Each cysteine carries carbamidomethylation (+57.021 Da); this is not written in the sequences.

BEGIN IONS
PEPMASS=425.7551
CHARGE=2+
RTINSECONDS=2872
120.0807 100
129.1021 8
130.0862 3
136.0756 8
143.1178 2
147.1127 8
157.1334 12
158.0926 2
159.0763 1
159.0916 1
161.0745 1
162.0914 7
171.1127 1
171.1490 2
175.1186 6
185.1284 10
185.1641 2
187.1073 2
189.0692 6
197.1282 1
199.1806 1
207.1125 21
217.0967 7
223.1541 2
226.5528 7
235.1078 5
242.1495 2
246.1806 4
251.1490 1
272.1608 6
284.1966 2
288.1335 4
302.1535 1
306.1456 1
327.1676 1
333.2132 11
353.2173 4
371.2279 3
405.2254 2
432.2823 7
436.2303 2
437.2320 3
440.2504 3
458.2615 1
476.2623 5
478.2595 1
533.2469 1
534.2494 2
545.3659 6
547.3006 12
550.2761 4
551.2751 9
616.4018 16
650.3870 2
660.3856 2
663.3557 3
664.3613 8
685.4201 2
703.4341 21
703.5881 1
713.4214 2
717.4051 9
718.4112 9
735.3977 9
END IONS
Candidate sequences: {"FSALVSVK": "about even, 50%", "FSAIVSVK": "about even, 50%"}
These differ only by I and L, which have the same mass.
Precursor neutral mass: 849.496 Da
Annotated peaks for the leading candidate: imm. F at 120.08 | y1-H2O at 129.10 | y1-NH3 at 130.09 | y1 at 147.11 | internal AL-CO at 157.13 | internal SA at 159.08 | internal AL at 185.13 | internal VS at 187.11 | a2 at 207.11 | b2-H2O at 217.10 | b2 at 235.11 | y2 at 246.18 | internal SAL at 272.16 | internal ALV at 284.20 | b3-H2O at 288.13 | b3 at 306.15 | y3 at 333.21 | internal SALV at 371.23 | y4 at 432.28 | y5 at 545.37 | y6 at 616.40 | y7-H2O at 685.42 | y7 at 703.43
Another precursor seems to contribute: MGIAAVMR/2 at m/z 424.73, with y1 at 175.12 | b2 at 189.07 | b3 at 302.15 | y3 at 405.23 | y4 at 476.26 | y5 at 547.30 | y6 at 660.39 | y7 at 717.41

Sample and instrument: In terms of species, the sample is from Fervidobacterium pennivorans DSM 9078. Experimental condition: strain: DSM 9078; genome: CP003260. Protein digestion was performed with trypsin. Analysis was carried out on Orbitrap Exploris 480.